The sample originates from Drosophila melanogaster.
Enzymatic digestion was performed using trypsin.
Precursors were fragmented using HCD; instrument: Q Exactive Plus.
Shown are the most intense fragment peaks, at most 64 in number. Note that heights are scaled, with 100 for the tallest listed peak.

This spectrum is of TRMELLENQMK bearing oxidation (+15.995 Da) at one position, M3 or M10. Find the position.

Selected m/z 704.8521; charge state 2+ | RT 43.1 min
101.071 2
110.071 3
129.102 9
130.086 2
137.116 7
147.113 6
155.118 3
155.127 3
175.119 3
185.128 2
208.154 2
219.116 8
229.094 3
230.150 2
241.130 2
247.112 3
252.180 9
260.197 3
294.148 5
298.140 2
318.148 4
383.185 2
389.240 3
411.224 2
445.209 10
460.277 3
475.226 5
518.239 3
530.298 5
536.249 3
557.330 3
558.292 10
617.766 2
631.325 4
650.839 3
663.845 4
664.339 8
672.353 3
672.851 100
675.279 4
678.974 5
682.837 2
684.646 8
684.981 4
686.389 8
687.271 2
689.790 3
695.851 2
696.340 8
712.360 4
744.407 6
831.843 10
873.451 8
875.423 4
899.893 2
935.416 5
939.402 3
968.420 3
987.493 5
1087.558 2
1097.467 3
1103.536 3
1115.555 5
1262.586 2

Answer: M10 (TRMELLENQM[+15.9949]K). Agreement with y2 at 294.148, b6 at 744.407 and b7 at 873.451 is found for M10 but not for M3.

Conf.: very high
Peak labels: 672.851 is prec-64^2, 129.102 is y1-18, 873.451 is b7, 696.340 is prec-17^2, 147.113 is y1, 744.407 is b6, 294.148 is y2, 987.493 is b8, 1115.555 is b9, 631.325 is b5, 518.239 is b4, 536.249 is y4, 695.851 is prec-18^2, 130.086 is y1-17, 1087.558 is a9, 101.071 is imm Q, 230.150 is y2-64, 241.130 is b2-17, 1262.586 is b10